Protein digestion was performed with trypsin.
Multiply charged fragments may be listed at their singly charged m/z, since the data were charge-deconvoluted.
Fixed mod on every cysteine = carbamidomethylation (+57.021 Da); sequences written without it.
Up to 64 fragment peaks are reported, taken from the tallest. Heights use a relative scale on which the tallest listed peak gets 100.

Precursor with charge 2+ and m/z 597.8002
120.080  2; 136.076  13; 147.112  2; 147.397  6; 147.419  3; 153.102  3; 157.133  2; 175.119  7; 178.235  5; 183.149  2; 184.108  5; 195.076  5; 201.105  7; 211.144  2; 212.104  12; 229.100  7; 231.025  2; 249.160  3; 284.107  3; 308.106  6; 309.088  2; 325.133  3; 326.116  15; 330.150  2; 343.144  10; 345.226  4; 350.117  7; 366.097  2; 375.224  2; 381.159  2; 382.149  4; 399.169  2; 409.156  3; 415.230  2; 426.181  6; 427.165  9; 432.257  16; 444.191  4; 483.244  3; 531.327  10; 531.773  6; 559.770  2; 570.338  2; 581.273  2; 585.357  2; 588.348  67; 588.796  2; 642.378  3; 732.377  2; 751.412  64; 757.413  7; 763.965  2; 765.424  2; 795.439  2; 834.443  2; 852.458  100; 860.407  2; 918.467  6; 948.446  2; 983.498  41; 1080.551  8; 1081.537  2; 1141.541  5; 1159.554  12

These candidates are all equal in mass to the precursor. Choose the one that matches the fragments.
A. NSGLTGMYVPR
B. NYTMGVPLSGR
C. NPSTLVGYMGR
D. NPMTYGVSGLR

D, NPMTYGVSGLR. Matched b and y ions by option: 2 for A, 3 for B, 4 for C and 12 for D.

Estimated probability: 0.99
Fragment assignments: 175.12: y1 +R; 345.23: y3 +GL; 432.26: y4 +S; 531.33: y5 +V; 588.35: y6 +G; 751.41: y7 +Y; 852.46: y8 +T; 983.50: y9 +M; 1080.55: y10 +P; 212.10: b2 +NP; 343.14: b3 +M; 444.19: b4 +T; 415.23: y4-NH3; 570.34: y6-H2O; 834.44: y8-H2O; 483.24: y9-H2O++; 531.77: y10-H2O++; 195.08: b2-NH3; 325.13: b3-H2O; 326.12: b3-NH3; 426.18: b4-H2O; 427.17: b4-NH3; 184.11: a2; 588.80: precursor-H2O++; 201.11: int PM-CO; 229.10: int PM; 330.15: int PMT; 136.08: imm Y